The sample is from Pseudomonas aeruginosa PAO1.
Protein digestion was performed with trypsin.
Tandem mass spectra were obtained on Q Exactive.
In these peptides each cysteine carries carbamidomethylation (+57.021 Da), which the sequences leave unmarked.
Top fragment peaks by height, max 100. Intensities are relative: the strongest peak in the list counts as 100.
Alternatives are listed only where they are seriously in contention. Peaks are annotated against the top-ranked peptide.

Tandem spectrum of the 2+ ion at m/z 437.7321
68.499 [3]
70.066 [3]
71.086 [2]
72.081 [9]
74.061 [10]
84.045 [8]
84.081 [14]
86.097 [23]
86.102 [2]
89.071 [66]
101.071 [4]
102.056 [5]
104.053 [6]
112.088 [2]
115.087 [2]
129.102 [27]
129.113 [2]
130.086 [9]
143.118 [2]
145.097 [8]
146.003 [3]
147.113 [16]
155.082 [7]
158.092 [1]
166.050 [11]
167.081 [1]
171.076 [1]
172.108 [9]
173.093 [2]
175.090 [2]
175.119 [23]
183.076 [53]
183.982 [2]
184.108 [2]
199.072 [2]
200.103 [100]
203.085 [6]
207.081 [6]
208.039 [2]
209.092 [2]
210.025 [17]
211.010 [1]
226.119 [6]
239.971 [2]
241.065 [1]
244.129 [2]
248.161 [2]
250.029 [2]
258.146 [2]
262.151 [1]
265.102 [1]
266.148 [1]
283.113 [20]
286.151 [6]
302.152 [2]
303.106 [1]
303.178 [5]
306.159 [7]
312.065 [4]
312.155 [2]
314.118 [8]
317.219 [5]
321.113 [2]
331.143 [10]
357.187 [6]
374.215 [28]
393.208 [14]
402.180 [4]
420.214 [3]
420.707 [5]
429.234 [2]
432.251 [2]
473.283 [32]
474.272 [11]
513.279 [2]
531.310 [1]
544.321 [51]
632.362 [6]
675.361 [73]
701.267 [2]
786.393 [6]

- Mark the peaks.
  175.119 -> y1 +R | 303.178 -> y2 +Q | 374.215 -> y3 +A | 473.283 -> y4 +V | 544.321 -> y5 +A | 675.361 -> y6 +M | 200.103 -> b2 +AQ | 331.143 -> b3 +M | 402.180 -> b4 +A | 158.092 -> y1-NH3 | 286.151 -> y2-NH3 | 357.187 -> y3-NH3 | 786.393 -> y7-NH3 | 183.076 -> b2-NH3 | 314.118 -> b3-NH3 | 172.108 -> a2 | 175.090 -> int MA-CO | 203.085 -> int MA | 302.152 -> int MAV | 72.081 -> immonium V | 84.045 -> immonium Q-NH3 | 101.071 -> immonium Q | 104.053 -> immonium M | 112.088 -> immonium R-NH3 | 129.113 -> immonium R

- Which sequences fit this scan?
  AQMAVAQR - confident, 99%

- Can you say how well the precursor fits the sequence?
  Calc. m/z 437.7318, error +0.7 ppm.